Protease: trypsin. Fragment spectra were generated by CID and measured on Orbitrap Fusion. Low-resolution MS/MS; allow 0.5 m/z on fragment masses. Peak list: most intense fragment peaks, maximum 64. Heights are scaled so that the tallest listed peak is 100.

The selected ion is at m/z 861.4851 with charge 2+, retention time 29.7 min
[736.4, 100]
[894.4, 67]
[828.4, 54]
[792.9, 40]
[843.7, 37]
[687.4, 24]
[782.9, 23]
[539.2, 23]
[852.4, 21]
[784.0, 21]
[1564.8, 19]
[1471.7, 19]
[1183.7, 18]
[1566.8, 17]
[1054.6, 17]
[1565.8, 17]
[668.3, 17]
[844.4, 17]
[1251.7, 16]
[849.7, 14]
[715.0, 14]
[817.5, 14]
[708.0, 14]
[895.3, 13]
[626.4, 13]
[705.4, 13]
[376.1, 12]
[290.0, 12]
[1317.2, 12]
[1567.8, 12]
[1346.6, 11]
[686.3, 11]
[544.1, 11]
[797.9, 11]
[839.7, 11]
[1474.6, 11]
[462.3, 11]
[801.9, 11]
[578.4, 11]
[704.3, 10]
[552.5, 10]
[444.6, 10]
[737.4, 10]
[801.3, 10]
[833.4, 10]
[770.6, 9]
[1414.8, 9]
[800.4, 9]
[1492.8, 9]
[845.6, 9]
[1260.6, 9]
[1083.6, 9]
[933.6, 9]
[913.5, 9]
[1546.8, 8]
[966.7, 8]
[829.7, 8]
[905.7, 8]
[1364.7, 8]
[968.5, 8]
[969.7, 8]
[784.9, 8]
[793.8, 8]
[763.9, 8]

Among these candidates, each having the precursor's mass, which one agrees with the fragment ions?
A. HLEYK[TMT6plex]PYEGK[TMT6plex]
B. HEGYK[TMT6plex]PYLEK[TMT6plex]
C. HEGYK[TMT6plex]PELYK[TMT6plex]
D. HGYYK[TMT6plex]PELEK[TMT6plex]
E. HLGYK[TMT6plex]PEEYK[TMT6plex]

Best fit: E
Matched b and y ions stand at 5 for A, 5 for B, 6 for C, 6 for D and 15 for E.

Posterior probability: 0.99
Fragment ions:
- b3-H2O, 290.0
- y1, 376.1
- y2, 539.2
- y6++, 626.4
- y3, 668.3
- y7++, 708.0
- y8++, 736.4
- y9++, 792.9
- b5, 828.4
- parent-H2O++, 852.4
- y5, 894.4
- y5 isotope, 895.3
- b7, 1054.6
- b8, 1183.7
- y6, 1251.7
- b9, 1346.6
- y7, 1414.8
- y8, 1471.7